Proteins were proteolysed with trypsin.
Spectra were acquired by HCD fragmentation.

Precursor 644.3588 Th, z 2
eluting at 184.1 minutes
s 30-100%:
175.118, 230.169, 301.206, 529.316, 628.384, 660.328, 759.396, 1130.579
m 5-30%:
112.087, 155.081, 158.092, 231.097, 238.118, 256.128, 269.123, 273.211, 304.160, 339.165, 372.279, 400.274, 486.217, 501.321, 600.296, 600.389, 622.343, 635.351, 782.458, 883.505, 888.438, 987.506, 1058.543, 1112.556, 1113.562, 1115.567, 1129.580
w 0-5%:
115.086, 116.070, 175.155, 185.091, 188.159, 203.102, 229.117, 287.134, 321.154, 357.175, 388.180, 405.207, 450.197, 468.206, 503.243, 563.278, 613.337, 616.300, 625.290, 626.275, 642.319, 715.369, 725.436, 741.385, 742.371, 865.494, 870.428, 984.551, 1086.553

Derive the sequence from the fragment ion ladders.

For precursor m/z 644.3588 and charge 2+: neutral mass 1286.703 Da.

y series, C-terminal end first, starting from the mass of water plus a proton (19.018):
y1 175.118: +156.100 = R
y2 304.160: +129.042 = E
y3 405.207: +101.047 = T
y5 563.278: +158.071 = possibly A + S, or G + T (order not shown)
y6 660.328: +97.050 = P
y7 759.396: +99.068 = V
y8 888.438: +129.042 = E
y9 987.506: +99.068 = V
Intact peptide (MH+) less the final y ion: 300.20 = A with the terminal +229.16

b ladder as read from the N-terminus, with a proton (1.007) as the base:
b1 301.206: +300.199 = A with the terminal +229.16
b2 400.274: +99.068 = V
b3 529.316: +129.042 = E
b4 628.384: +99.068 = V
b5 725.436: +97.052 = P
b6 782.458: +57.022 = G
b7 883.505: +101.047 = T
b8 984.551: +101.046 = T
From the final b ion to the full peptide (MH+, water subtracted): 285.15 = possibly E + R, or V + W (order not shown)

Peptide matched to the spectrum: (+229.16)-AVEVPGTTER, computed mass 1286.703 Da.

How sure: 99%
Peak assignments: 529.316 [b3] | 628.384 [b4] | 175.118 [y1] | 230.169 [intact tag] | 301.206 [b1] | 660.328 [y6] | 759.396 [y7] | 987.506 [y9] | 400.274 [b2] | 273.211 [a1] | 888.438 [y8] | 600.389 [a4] | 782.458 [b6] | 501.321 [a3] | 635.351 [precursor-H2O^2] | 372.279 [a2] | 158.092 [y1-NH3] | 238.118 [int(PGT-H2O)] | 486.217 [int(PGTTE)] | 883.505 [b7] | 256.128 [int(PGT)] | 231.097 [int(TE)] | 155.081 [int(PG)] | 112.087 [R-NH3 immonium] | 304.160 [y2] | 865.494 [b7-H2O] | 388.180 [y3-NH3] | 287.134 [y2-NH3] | 203.102 [int(TT)] | 870.428 [y8-H2O] | 742.371 [y7-NH3] | 185.091 [int(TT-H2O)] | 405.207 [y3] | 725.436 [b5] | 741.385 [y7-H2O] | 229.117 [int(VE)] | 563.278 [y5] | 357.175 [int(PGTT)] | 642.319 [y6-H2O] | 984.551 [b8]